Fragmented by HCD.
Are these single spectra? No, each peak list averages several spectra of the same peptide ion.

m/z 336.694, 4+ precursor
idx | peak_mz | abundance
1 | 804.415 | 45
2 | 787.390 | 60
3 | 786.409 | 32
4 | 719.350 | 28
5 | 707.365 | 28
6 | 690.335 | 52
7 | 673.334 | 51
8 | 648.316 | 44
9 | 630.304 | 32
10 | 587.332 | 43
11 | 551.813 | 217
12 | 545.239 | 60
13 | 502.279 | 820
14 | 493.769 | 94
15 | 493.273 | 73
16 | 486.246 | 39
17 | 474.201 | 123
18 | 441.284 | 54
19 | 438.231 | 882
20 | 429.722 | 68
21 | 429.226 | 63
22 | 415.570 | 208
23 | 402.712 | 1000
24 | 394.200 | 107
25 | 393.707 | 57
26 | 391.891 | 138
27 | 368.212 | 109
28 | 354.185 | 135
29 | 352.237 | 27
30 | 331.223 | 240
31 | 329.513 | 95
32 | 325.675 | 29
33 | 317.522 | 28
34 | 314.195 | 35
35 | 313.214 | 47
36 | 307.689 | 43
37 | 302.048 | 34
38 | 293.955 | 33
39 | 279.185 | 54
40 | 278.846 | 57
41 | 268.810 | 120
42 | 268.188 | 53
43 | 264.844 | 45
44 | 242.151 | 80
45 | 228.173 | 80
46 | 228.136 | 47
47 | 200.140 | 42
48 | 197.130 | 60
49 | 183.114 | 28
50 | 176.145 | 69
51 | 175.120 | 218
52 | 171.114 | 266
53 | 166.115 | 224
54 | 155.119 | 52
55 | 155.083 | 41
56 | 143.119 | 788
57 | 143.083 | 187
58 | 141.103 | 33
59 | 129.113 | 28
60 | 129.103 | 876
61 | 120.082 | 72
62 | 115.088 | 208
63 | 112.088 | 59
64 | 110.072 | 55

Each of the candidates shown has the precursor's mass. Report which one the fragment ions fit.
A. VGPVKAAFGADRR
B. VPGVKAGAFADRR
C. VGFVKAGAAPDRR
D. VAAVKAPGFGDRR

Answer: D

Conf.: confident, 99%
Labelled peaks:
  112.088 R-NH3 immonium
  115.088 internal-AA-CO
  120.082 F immonium
  129.113 R immonium
  143.083 internal-AA
  143.119 a2
  155.083 internal-PG
  166.115 y2²⁺
  171.114 b2
  175.120 y1
  200.140 internal-KA
  228.173 internal-VK
  242.151 b3
  268.810 y7³⁺
  313.214 y2-H2O
  314.195 y2-NH3
  325.675 y5²⁺
  331.223 y2
  354.185 y6²⁺
  368.212 y10³⁺
  391.891 y11³⁺
  393.707 y7-H2O²⁺
  394.200 y7-NH3²⁺
  402.712 y7²⁺
  415.570 y12³⁺
  429.226 y3-NH3
  429.722 y8-NH3²⁺
  438.231 y8²⁺
  474.201 internal-PGFGD
  486.246 y4-NH3
  493.273 y9-H2O²⁺
  493.769 y9-NH3²⁺
  502.279 y9²⁺
  551.813 y10²⁺
  587.332 y11²⁺
  630.304 internal-PGFGDR
  690.335 y6-NH3
  707.365 y6
  786.409 y7-H2O
  787.390 y7-NH3
  804.415 y7